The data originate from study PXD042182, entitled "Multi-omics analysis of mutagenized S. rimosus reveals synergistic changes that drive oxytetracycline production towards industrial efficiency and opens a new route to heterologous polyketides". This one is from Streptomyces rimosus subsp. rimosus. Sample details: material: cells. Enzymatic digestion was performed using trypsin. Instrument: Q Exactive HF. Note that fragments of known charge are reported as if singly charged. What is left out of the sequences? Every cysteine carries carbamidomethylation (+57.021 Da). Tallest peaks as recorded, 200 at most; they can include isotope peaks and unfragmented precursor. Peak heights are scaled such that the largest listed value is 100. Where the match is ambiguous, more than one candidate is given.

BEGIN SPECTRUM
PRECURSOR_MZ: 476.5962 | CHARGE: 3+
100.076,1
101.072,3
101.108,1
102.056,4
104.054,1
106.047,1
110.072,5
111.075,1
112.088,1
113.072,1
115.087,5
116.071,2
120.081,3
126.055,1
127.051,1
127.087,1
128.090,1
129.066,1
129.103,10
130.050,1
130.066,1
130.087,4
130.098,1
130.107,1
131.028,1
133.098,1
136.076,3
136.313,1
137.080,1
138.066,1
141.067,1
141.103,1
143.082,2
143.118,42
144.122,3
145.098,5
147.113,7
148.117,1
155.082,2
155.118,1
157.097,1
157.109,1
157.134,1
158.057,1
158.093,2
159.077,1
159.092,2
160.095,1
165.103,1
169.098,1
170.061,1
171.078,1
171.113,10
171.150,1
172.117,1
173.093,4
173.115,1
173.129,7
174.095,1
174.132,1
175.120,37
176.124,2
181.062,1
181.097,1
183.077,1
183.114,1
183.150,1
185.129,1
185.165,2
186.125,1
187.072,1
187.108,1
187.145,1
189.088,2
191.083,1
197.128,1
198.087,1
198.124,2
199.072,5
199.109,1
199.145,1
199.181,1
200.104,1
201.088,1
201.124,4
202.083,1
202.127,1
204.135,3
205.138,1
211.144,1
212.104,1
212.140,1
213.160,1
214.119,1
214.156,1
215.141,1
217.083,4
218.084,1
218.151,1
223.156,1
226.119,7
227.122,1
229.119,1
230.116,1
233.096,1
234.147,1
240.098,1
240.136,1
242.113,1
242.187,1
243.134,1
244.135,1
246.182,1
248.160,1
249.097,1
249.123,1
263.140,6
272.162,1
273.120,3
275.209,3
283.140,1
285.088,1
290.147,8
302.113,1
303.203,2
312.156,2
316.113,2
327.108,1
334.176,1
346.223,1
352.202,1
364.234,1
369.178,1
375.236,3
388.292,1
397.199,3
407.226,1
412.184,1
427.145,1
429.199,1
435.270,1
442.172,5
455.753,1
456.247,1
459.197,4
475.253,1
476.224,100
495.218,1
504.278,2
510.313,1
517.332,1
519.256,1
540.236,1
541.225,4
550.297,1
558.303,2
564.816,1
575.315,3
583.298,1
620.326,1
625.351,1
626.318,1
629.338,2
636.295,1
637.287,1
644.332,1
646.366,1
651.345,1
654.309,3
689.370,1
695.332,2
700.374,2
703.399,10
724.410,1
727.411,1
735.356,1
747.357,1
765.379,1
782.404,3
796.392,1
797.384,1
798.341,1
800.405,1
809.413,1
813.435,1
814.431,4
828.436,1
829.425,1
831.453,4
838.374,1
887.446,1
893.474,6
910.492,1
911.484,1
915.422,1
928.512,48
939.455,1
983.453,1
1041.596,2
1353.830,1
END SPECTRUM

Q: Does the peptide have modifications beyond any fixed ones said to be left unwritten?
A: The answer is no.

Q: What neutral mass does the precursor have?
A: 1426.767 Da, which is the difference m/z − 1.00728 multiplied by 3.

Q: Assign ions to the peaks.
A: [(147.113, "y1+"), (275.209, "y2+"), (388.292, "y3+"), (517.332, "y4+"), (703.399, "y6+"), (352.202, "y6++"), (831.453, "y7+"), (928.512, "y8+"), (1041.596, "y9+"), (564.816, "y10++"), (629.338, "y11++"), (171.113, "b2+"), (782.404, "b8+"), (129.103, "y1-H2O+"), (130.087, "y1-NH3+"), (813.435, "y7-H2O+"), (814.431, "y7-NH3+"), (407.226, "y7-H2O++"), (910.492, "y8-H2O+"), (911.484, "y8-NH3+"), (455.753, "y8-H2O++"), (456.247, "y8-NH3++"), (620.326, "y11-H2O++"), (369.178, "b4-H2O+"), (765.379, "b8-NH3+"), (143.118, "a2+"), (272.162, "a3+"), (283.140, "int PQG"), (316.113, "int GEE"), (412.184, "int PQGE"), (429.199, "int GEEI"), (541.225, "int PQGEE"), (654.309, "int PQGEEI"), (101.072, "imm. Q"), (101.108, "imm. K"), (102.056, "imm. E"), (144.122, "a2+ iso1"), (148.117, "y1+ iso1"), (172.117, "b2+ iso1")]

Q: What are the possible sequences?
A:
1. GLESLPQGEEIKK - near certain

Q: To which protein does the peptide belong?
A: Isocitrate dehydrogenase [NADP] (icd2, A0ABY3ZAJ5), residues 303 to 315.

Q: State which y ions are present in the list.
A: y1, y2, y3, y4, y6, y7, y8, y9, y10 and y11.

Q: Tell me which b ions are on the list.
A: b2 and b8.